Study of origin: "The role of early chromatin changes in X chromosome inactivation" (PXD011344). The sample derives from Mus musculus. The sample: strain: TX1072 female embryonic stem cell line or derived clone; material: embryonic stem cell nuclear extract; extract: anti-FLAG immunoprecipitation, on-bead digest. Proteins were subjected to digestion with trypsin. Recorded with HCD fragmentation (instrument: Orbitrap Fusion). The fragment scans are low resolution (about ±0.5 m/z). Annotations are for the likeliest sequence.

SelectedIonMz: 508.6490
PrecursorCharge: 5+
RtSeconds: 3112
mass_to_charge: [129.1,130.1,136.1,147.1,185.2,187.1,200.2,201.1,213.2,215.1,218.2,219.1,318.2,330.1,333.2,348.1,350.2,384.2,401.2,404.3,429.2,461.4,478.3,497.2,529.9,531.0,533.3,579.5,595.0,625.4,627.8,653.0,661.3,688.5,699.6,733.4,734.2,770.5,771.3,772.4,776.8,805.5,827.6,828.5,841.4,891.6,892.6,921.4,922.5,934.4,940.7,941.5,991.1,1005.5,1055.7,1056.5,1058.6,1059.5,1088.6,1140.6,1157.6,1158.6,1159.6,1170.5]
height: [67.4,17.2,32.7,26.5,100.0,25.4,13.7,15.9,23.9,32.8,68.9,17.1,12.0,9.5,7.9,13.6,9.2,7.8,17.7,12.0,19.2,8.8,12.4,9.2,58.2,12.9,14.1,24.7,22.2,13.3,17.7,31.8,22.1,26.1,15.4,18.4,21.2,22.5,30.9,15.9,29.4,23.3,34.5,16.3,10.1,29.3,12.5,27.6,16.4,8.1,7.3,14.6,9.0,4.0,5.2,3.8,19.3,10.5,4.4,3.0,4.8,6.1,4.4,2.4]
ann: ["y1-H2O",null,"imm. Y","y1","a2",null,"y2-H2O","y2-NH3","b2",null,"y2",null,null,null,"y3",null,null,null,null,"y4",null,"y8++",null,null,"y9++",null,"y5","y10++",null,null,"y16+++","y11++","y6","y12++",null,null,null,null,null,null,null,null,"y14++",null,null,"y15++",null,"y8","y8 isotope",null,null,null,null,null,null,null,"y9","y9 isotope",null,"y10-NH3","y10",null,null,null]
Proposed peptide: VIECDVVKDYAFVHMEKEADAK
Posterior probability: 0.99
Runners-up: none close
Mods: none
Precursor error: -1.9 ppm
Explained intensity: 57%
Backbone bonds with an ion: 15 of 21
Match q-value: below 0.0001
Neutral mass: 2538.209 Da